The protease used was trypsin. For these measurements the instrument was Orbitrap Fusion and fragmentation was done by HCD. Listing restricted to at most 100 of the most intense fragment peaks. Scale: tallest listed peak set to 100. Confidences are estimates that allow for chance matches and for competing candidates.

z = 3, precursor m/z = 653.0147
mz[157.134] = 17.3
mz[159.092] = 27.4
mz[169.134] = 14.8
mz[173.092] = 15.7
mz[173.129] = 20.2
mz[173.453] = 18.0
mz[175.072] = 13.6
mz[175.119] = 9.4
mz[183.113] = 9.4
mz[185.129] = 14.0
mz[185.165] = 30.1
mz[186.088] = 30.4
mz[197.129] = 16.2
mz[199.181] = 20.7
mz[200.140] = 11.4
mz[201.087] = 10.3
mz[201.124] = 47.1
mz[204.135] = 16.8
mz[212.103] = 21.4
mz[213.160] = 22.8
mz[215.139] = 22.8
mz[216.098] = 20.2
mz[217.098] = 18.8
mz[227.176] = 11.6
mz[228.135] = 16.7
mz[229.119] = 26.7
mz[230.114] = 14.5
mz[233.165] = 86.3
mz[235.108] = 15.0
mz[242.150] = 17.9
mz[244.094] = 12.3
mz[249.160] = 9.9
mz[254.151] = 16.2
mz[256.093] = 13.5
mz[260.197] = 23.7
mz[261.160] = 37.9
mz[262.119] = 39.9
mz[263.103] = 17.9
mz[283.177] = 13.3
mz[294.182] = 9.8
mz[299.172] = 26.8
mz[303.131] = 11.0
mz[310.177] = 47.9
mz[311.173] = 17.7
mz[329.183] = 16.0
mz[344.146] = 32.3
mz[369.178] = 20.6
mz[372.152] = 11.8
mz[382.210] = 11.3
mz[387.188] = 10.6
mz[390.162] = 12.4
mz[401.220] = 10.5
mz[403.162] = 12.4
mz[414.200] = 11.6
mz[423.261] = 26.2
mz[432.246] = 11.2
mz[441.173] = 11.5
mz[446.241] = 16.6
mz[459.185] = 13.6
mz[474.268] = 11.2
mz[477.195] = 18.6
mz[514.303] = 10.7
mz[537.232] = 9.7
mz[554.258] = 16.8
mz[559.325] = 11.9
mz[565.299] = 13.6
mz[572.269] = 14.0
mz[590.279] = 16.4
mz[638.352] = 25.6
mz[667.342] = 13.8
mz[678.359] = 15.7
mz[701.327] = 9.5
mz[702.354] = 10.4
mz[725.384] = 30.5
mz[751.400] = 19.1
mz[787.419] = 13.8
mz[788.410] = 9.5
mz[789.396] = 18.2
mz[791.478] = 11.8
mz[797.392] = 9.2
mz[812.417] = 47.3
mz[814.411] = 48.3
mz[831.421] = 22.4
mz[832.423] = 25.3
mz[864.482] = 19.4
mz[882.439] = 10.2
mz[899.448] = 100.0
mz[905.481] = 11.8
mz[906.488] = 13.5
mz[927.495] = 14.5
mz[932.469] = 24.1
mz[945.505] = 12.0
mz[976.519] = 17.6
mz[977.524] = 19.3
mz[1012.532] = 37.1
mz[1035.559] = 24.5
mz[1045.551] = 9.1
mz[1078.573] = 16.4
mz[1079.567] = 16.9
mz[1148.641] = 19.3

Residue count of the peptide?
18 residues long.

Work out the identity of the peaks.
a2 at 233.165, b2 at 261.160, IGQ internal at 299.172, SSQ internal at 303.131, y2 at 310.177, SQI-H2O internal at 311.173, SQI internal at 329.183, LDGT internal at 387.188, SSSQ internal at 390.162, GQLD internal at 414.200, y3 at 423.261, b4 at 446.241, b5 at 559.325, y5 at 638.352, y6 at 725.384, y7 at 812.417, b8-H2O at 814.411, b8 at 832.423, y8 at 899.448, y17++ at 905.481, b9-H2O at 927.495, b9 at 945.505, y9 at 1012.532

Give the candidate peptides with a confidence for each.
FIGQLDGTILSSSSQIYK
Probability correct: 99%
Competing matches: none

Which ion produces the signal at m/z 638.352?
m/z 638.352 is y5: the last 5 residues (SQIYK), charge 1+.

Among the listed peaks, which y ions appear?
y2, y3, y5, y6, y7, y8, y9 and y17.

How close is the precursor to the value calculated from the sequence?
Theoretical m/z 653.0141; mass error +1.0 ppm.